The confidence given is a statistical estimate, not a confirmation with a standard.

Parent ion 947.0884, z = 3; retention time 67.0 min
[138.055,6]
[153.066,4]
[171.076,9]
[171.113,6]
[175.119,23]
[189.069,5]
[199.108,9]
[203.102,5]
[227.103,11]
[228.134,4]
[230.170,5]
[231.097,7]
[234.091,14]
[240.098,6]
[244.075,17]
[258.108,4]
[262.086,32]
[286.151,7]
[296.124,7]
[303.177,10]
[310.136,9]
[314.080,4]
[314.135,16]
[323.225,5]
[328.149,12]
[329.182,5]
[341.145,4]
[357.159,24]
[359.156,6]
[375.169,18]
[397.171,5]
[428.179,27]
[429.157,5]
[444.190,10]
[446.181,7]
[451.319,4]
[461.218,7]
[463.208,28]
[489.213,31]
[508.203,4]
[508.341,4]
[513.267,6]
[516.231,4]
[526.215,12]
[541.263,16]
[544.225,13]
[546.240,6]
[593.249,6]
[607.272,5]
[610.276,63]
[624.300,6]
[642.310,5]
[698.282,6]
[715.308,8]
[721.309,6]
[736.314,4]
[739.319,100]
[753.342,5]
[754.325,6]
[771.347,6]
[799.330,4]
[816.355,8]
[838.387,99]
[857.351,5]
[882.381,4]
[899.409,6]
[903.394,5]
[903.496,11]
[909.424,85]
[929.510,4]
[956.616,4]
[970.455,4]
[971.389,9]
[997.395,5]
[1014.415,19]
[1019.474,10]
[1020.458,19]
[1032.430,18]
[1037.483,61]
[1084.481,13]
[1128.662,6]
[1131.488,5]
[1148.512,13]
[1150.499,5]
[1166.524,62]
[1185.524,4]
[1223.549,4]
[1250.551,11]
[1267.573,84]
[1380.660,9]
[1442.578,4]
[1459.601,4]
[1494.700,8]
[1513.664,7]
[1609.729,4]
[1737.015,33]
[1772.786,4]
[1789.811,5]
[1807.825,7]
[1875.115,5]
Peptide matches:
* C(cam)TLNPETSEPTDNLTEQAVEFC(cam)QR: 0.99
PTMs: carbamidomethylation on C1 and carbamidomethylation on C22
Formula: C116H183N33O46S2
Calculated monoisotopic mass: 2838.2436 Da
Precursor mass error: -0.1 ppm
Share of listed intensity explained: 80%
Bond coverage: 20 of 23
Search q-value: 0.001
Organism: Rattus norvegicus
Annotation: 171.113 [internal AV], 175.119 [y1], 199.108 [internal PT], 203.102 [internal ET-CO], 227.103 [internal PE], 228.134 [internal LN], 231.097 [internal ET], 234.091 [a2], 240.098 [internal EQ-H2O], 244.075 [b2-H2O], 258.108 [internal EQ], 262.086 [b2], 286.151 [y2-NH3], 296.124 [internal SEP-H2O], 303.177 [y2], 314.135 [internal SEP], 328.149 [internal PET], 329.182 [internal TLN], 341.145 [internal NPE], 357.159 [b3-H2O], 359.156 [internal TEQ], 375.169 [b3], 428.179 [internal PTDN], 446.181 [y3-NH3], 461.218 [a4], 463.208 [y3], 489.213 [b4], 541.263 [internal PTDNL], 544.225 [internal PETSE], 593.249 [y4-NH3], 610.276 [y4], 642.310 [internal PTDNLT], 698.282 [b6-NH3], 715.308 [b6], 721.309 [y5-H2O], 739.319 [y5], 799.330 [b7-NH3], 816.355 [b7], 838.387 [y6], 903.394 [b8], 909.424 [y7], 1014.415 [b9-H2O], 1019.474 [y8-H2O], 1020.458 [y8-NH3], 1032.430 [b9], 1037.483 [y8], 1148.512 [y9-H2O], 1166.524 [y9], 1250.551 [y10-NH3], 1267.573 [y10], 1380.660 [y11], 1442.578 [b13-NH3], 1459.601 [b13], 1494.700 [y12], 1609.729 [y13], 1789.811 [y15-H2O], 1807.825 [y15]

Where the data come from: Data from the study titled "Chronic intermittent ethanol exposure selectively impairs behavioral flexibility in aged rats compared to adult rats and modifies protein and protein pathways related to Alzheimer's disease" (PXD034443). The specimen is from Rattus norvegicus. Experimental condition: material: hippocampus; time: aged (70 weeks old at start); tmt mix: ethanol gavage and water gavage rats; fraction: 23. Proteolytic enzyme: trypsin. The data come from Q Exactive HF.